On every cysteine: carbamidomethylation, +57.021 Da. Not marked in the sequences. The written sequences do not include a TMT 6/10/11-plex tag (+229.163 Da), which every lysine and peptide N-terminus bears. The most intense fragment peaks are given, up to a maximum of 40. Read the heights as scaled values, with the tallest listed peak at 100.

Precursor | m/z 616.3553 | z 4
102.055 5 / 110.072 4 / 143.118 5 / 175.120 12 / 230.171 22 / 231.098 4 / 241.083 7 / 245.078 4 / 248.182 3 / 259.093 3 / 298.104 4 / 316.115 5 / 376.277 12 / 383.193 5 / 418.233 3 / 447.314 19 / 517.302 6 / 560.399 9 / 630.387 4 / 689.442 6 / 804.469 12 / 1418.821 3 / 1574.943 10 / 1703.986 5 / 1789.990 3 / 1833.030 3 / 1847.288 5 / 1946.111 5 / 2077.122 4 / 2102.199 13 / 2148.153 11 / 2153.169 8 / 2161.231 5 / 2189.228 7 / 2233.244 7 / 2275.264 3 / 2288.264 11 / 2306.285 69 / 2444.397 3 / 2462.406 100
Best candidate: MGVLEEGGKGKEAAGSVR, probability 90%
Modified residues: only the fixed ones | Precursor mass error: -0.4 ppm | Intensity explained: 47% | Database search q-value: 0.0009 | Precursor neutral mass: 2461.392 Da | Residues whose order the peaks leave open: M1-G2, G7-G15
Peak identities: 175.120 -> y1+ | 1574.943 -> y12+ | 1703.986 -> y13+ | 1833.030 -> y14+ | 1946.111 -> y15+ | 418.233 -> b2+ | 517.302 -> b3+ | 630.387 -> b4+ | 2102.199 -> b15+ | 2189.228 -> b16+ | 2161.231 -> a16+ | 2462.406 -> precursor+ | 102.055 -> Imm-E | 230.171 -> intact tag

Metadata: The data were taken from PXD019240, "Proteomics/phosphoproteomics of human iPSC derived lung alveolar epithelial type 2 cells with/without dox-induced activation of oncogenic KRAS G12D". The sample was sourced from Homo sapiens. Conditions of this sample: strain: iPSC line with NKX2-1 GFP and SFTPC tdTomato reporters; material: iPSC-derived alveolar epithelial type 2 cells; genotype: doxycycline-inducible KRAS G12D in AAVS1; extract: whole proteome; tmt mix: doxycycline vs vehicle. The protein sample was treated with trypsin for digestion. For these measurements the instrument was Q Exactive HF-X. Where isotope peaks gave a fragment's charge, it was converted to its singly charged m/z.